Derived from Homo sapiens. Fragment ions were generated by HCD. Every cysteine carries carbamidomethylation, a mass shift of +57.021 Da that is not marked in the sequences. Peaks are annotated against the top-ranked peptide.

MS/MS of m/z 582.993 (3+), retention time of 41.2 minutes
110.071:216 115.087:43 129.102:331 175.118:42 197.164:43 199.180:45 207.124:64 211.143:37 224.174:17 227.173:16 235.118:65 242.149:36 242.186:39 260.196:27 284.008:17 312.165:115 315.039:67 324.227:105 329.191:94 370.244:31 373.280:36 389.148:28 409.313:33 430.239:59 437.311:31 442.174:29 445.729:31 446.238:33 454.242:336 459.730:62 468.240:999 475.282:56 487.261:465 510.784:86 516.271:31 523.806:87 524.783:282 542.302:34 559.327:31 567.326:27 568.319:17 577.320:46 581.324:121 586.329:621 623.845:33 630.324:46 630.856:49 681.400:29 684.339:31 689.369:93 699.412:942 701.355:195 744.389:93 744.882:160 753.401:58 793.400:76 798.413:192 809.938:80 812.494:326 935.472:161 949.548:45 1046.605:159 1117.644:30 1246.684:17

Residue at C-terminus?
Arginine, symbol R.

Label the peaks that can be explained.
imm(H) at 110.07 | y1 at 175.12 | internal-II-CO at 199.18 | internal-PH-CO at 207.12 | b2-H2O at 224.17 | internal-II at 227.17 | internal-PH at 235.12 | internal-LQ at 242.15 | b2 at 242.19 | y3-NH3 at 312.17 | y3 at 329.19 | b3 at 370.24 | internal-QME at 389.15 | y4 at 430.24 | b8-NH3^2+ at 459.73 | b8^2+ at 468.24 | y9^2+ at 475.28 | y5 at 487.26 | b9-NH3^2+ at 516.27 | y10^2+ at 523.81 | b9^2+ at 524.78 | y11^2+ at 559.33 | y6-H2O at 568.32 | precursor-NH3^3+ at 577.32 | b10^2+ at 581.32 | y6 at 586.33 | y12^2+ at 623.85 | b5 at 630.32 | b11^2+ at 630.86 | y7-H2O at 681.40 | b6-NH3 at 684.34 | y13^2+ at 689.37 | y7 at 699.41 | b6 at 701.36 | y14-H2O^2+ at 744.39 | y14-NH3^2+ at 744.88 | y14^2+ at 753.40 | b7 at 798.41 | y15^2+ at 809.94 | y8 at 812.49 | b8 at 935.47 | y9 at 949.55 | y10 at 1046.61 | y11 at 1117.64 | y12 at 1246.68

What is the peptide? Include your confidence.
- KLQMEAPHIIVGTPGR, very strong, 99%

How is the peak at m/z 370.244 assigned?
The ion at m/z 370.244 is b3, corresponding to the first 3 residues (KLQ), charge 1+.

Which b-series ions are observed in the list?
b2, b3, b5, b6, b7, b8, b9, b10 and b11.